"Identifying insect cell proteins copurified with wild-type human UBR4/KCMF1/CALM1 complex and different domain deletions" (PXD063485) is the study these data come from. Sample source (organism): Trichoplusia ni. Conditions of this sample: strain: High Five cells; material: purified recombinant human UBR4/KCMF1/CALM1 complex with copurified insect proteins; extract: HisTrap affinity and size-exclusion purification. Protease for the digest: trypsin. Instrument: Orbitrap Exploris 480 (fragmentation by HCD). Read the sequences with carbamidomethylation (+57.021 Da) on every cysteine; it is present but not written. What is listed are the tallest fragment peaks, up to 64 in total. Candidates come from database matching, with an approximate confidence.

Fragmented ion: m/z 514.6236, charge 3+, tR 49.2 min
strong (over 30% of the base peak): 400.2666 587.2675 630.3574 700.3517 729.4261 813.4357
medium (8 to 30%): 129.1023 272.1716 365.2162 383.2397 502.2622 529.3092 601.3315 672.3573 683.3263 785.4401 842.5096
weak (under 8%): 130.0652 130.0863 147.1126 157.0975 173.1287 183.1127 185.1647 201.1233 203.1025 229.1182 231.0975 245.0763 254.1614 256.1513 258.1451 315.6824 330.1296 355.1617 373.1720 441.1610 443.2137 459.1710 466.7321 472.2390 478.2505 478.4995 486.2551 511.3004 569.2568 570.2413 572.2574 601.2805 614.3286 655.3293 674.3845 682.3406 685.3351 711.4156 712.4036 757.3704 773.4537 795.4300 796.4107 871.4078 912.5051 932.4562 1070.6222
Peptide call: KEDVDLIVTEPRK (prob. 99%)
Theoretical neutral mass: 1540.8461 Da
Precursor error: +1.9 ppm
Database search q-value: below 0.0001
Residues whose order the peaks leave open: K1-E2, P11-R12
Peak assignments: 630.36: y5+ | 729.43: y6+ | 700.35: b6+ | 400.27: y3+ | 813.44: b7+ | 587.27: b5+ | 129.10: y1-H2O+ | 529.31: y4+ | 842.51: y7+ | 672.36: a6+ | 365.22: y6++ | 785.44: a7+ | 683.33: b6-NH3+ | 383.24: y3-NH3+ | 472.24: b4+ | 315.68: y5++ | 570.24: b5-NH3+ | 682.34: b6-H2O+ | 330.13: int(DVD) | 443.21: int(DVDL) | 569.26: b5-H2O+ | 201.12: int(VT) | 183.11: int(VT-H2O) | 254.16: int(PR) | 711.42: y6-H2O+ | 147.11: y1+ | 130.09: y1-NH3+ | 203.10: int(TE-CO) | 712.40: y6-NH3+ | 373.17: b3+ | 796.41: b7-NH3+ | 173.13: int(VT-CO) | 355.16: b3-H2O+ | 1070.62: y9+ | 912.51: b8+ | 459.17: int(EDVD) | 231.10: int(TE) | 229.12: int(DL) | 258.15: b2+ | 256.15: y4-H2O++ | 795.43: b7-H2O+ | 511.30: y4-H2O+ | 245.08: int(ED)